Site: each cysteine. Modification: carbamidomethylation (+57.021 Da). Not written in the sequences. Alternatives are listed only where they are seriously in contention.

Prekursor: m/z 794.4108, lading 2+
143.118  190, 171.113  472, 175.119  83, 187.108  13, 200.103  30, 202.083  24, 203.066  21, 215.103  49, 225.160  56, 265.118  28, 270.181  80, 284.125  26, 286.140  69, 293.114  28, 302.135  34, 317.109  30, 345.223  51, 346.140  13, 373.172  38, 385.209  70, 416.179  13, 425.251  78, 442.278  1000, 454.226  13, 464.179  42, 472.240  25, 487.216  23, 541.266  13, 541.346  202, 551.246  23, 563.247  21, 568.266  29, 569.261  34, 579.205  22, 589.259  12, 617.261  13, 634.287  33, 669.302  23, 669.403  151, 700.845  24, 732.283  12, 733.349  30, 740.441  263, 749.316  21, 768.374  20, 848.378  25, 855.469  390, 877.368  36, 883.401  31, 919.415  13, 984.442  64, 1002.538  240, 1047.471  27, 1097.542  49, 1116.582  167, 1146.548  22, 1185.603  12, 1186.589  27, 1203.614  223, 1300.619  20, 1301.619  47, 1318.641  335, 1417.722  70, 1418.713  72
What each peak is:
y1: 175.119
y3: 345.223
y4: 442.278
y5: 541.346
y6: 669.403
y7: 740.441
y8: 855.469
y9: 1002.538
y10: 1116.582
y11: 1203.614
y12: 1318.641
b2: 171.113
b3: 270.181
b4: 385.209
b5: 472.240
b7: 733.349
b8: 848.378
b9: 919.415
b10: 1047.471
b11: 1146.548
b13: 1300.619
y4-NH3: 425.251
y11-H2O: 1185.603
y11-NH3: 1186.589
y12-NH3: 1301.619
y13-NH3++: 700.845
b5-H2O: 454.226
b6-NH3: 569.261
a2: 143.118
internal VD-CO: 187.108
internal AQ: 200.103
internal SN: 202.083
internal DS: 203.066
internal VD: 215.103
internal VDS-H2O: 284.125
internal AVD: 286.140
internal VDS: 302.135
internal DSN: 317.109
internal AVDS: 373.172
internal VDSN: 416.179
internal DSNF: 464.179
Best candidate: VAVDSNFDAQVPGLR
Confidence: high
Runners-up: none found
Formula: C69H110N20O23; Precursor mass error: +1.1 ppm

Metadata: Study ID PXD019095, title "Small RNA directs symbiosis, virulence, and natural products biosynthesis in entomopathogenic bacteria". The sample was taken from Photorhabdus laumondii. Protease for the digest: trypsin. Spectrometer: Q Exactive.